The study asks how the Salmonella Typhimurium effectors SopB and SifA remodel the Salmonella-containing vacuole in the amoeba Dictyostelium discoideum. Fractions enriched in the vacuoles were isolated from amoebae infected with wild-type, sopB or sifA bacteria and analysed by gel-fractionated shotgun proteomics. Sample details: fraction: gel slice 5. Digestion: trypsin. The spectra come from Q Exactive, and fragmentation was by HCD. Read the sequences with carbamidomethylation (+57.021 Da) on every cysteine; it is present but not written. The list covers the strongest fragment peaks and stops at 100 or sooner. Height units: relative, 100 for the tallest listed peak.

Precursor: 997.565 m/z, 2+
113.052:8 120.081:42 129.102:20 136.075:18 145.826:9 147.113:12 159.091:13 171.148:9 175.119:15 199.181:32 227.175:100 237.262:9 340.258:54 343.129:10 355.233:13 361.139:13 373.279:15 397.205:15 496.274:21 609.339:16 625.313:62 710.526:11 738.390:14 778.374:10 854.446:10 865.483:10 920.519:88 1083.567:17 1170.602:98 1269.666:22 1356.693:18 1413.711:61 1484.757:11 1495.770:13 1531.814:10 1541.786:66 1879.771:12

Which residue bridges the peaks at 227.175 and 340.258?
gap=113.083; residue=leucine or isoleucine (L/I); residue mass=113.084

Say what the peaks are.
- 136.075: immonium Y
- 175.119: y1
- 199.181: a2
- 227.175: b2
- 340.258: b3
- 355.233: internal ILGA
- 609.339: y5
- 920.519: y8
- 1083.567: y9
- 1170.602: y10
- 1269.666: y11
- 1356.693: y12
- 1413.711: y13
- 1484.757: y14
- 1541.786: y15

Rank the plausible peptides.
ILILGAGSVSYPTISYLAR (0.99)

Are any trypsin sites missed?
No missed cleavages.

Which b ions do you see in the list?
b2 and b3.

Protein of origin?
Aminoadipic semialdehyde synthase (aass, Q54P64, Dictyostelium discoideum), residues 454 to 472.

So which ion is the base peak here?
At m/z 227.175 the ion is b2, which denotes the first 2 residues (IL), charge 1+.